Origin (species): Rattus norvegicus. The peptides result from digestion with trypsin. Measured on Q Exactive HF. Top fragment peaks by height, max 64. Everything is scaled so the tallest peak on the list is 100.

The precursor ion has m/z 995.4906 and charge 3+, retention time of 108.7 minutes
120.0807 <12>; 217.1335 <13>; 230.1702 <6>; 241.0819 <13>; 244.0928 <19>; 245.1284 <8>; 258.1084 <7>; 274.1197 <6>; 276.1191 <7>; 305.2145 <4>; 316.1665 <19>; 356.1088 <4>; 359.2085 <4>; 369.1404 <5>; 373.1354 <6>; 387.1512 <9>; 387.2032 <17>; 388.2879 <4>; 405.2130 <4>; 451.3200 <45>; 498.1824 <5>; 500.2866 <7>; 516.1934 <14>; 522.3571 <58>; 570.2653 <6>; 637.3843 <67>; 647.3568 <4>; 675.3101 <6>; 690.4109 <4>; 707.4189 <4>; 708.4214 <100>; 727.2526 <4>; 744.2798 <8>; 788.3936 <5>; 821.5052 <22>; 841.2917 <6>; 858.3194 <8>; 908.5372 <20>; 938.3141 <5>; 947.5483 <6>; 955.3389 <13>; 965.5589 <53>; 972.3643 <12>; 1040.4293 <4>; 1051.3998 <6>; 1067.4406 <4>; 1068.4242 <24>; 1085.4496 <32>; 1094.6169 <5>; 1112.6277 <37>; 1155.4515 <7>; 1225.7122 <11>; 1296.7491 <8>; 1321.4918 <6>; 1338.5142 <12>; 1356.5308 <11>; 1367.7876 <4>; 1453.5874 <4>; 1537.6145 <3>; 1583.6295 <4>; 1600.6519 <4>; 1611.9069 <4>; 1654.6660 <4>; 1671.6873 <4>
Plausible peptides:
#1 [Acetyl]-TDQENNNNISSNPFAALFGSLADAK[TMTpro]: 99%
Modified residues: acetylation on the N-terminus and a TMTpro tag on K25; Theoretical neutral mass: 2983.4484 Da; Matched intensity: 89%; Backbone bonds with an ion: 18 of 24; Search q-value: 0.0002; Measured neutral mass: 2983.450 Da; Order taken from the database: T1-Q3, S10-N12, P13-F14
Explained peaks:
  120.0807 imm F
  217.1335 PF-CO internal
  241.0819 b2-H2O
  244.0928 DQ internal
  245.1284 PF internal
  258.1084 QE internal
  305.2145 whole tag
  316.1665 PFA internal
  369.1404 b3-H2O
  373.1354 DQE internal
  387.1512 b3
  387.2032 PFAA internal
  405.2130 LFGS internal
  451.3200 y1
  498.1824 b4-H2O
  500.2866 PFAAL internal
  516.1934 b4
  522.3571 y2
  637.3843 y3
  647.3568 PFAALF internal
  690.4109 y4-H2O
  708.4214 y4
  727.2526 b6-NH3
  744.2798 b6
  821.5052 y5
  841.2917 b7-NH3
  858.3194 b7
  908.5372 y6
  947.5483 y7-H2O
  955.3389 b8-NH3
  965.5589 y7
  972.3643 b8
  1067.4406 b9-H2O
  1068.4242 b9-NH3
  1085.4496 b9
  1094.6169 y8-H2O
  1112.6277 y8
  1155.4515 b10-NH3
  1225.7122 y9
  1296.7491 y10
  1356.5308 b12-NH3
  1367.7876 y11
  1453.5874 b13-NH3
  1600.6519 b14-NH3
  1611.9069 y13
  1671.6873 b15-NH3